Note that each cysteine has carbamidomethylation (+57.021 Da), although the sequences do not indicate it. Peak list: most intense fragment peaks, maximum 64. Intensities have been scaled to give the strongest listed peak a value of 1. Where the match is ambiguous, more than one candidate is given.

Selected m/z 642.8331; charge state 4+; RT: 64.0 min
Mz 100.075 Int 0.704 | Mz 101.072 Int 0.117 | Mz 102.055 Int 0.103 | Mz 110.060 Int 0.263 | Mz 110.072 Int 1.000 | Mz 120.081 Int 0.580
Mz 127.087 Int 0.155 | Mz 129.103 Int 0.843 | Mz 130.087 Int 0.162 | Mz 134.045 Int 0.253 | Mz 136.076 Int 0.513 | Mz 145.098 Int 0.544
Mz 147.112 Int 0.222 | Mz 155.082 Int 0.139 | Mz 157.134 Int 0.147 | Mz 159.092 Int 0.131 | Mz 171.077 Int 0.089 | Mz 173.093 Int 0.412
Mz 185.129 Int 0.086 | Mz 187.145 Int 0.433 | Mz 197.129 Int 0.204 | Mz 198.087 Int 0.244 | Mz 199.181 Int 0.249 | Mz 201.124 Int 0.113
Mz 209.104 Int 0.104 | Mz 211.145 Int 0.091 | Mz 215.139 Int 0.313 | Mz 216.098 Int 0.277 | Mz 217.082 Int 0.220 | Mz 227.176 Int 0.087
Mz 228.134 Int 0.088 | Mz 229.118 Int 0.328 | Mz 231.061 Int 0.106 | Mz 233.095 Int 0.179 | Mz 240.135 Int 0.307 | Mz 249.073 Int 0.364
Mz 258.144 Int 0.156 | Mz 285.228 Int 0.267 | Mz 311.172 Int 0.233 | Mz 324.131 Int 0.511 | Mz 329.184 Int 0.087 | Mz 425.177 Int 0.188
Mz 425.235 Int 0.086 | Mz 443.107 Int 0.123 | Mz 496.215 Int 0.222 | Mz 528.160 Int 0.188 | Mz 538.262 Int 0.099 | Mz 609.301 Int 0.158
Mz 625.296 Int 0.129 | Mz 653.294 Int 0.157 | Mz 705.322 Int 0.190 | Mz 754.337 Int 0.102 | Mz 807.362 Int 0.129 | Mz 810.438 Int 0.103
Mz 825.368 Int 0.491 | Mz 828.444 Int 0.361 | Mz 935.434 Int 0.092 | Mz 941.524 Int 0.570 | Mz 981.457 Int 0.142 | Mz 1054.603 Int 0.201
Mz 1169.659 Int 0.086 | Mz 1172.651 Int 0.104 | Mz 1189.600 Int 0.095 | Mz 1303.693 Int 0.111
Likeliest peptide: ATDAHISEINTILAEKEKEILDD
Conf.: 0.90
Formula: C110H182N28O42
Calculated mass: 2567.2966 Da
Mass error: +2.6 ppm
Explained intensity: 32%
Bonds covered: 7 of 22
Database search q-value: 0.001
Protein: Ribosome-recycling factor (frr, A0A0B7GRI9)
Position in protein: 162-184
Precursor neutral mass: 2567.303 Da
Residues whose order the peaks leave open: A1-T2, D3-H5, S7-E8, I9-L13, A14-L21
What each peak is:
Mz 100.075 Int 0.704 [?] | Mz 101.072 Int 0.117 [?] | Mz 102.055 Int 0.103 [immonium E] | Mz 110.060 Int 0.263 [?] | Mz 110.072 Int 1.000 [immonium H] | Mz 120.081 Int 0.580 [?]
Mz 127.087 Int 0.155 [?] | Mz 129.103 Int 0.843 [?] | Mz 130.087 Int 0.162 [?] | Mz 134.045 Int 0.253 [y1] | Mz 136.076 Int 0.513 [?] | Mz 145.098 Int 0.544 [a2]
Mz 147.112 Int 0.222 [?] | Mz 155.082 Int 0.139 [b2-18] | Mz 157.134 Int 0.147 [?] | Mz 159.092 Int 0.131 [?] | Mz 171.077 Int 0.089 [?] | Mz 173.093 Int 0.412 [b2]
Mz 185.129 Int 0.086 [?] | Mz 187.145 Int 0.433 [?] | Mz 197.129 Int 0.204 [?] | Mz 198.087 Int 0.244 [?] | Mz 199.181 Int 0.249 [?] | Mz 201.124 Int 0.113 [?]
Mz 209.104 Int 0.104 [?] | Mz 211.145 Int 0.091 [?] | Mz 215.139 Int 0.313 [?] | Mz 216.098 Int 0.277 [?] | Mz 217.082 Int 0.220 [?] | Mz 227.176 Int 0.087 [?]
Mz 228.134 Int 0.088 [?] | Mz 229.118 Int 0.328 [?] | Mz 231.061 Int 0.106 [y2-18] | Mz 233.095 Int 0.179 [?] | Mz 240.135 Int 0.307 [?] | Mz 249.073 Int 0.364 [y2]
Mz 258.144 Int 0.156 [?] | Mz 285.228 Int 0.267 [?] | Mz 311.172 Int 0.233 [internal-INT-18] | Mz 324.131 Int 0.511 [internal-DAH] | Mz 329.184 Int 0.087 [internal-INT] | Mz 425.177 Int 0.188 [internal-TDAH]
Mz 425.235 Int 0.086 [?] | Mz 443.107 Int 0.123 [?] | Mz 496.215 Int 0.222 [b5] | Mz 528.160 Int 0.188 [?] | Mz 538.262 Int 0.099 [?] | Mz 609.301 Int 0.158 [b6]
Mz 625.296 Int 0.129 [?] | Mz 653.294 Int 0.157 [?] | Mz 705.322 Int 0.190 [?] | Mz 754.337 Int 0.102 [?] | Mz 807.362 Int 0.129 [b8-18] | Mz 810.438 Int 0.103 [?]
Mz 825.368 Int 0.491 [b8] | Mz 828.444 Int 0.361 [?] | Mz 935.434 Int 0.092 [?] | Mz 941.524 Int 0.570 [?] | Mz 981.457 Int 0.142 [?] | Mz 1054.603 Int 0.201 [?]
Mz 1169.659 Int 0.086 [?] | Mz 1172.651 Int 0.104 [?] | Mz 1189.600 Int 0.095 [y10] | Mz 1303.693 Int 0.111 [?]

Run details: Experimental condition: material: cell pellet. Protein digestion was performed with trypsin. The instrument in this experiment was Q Exactive.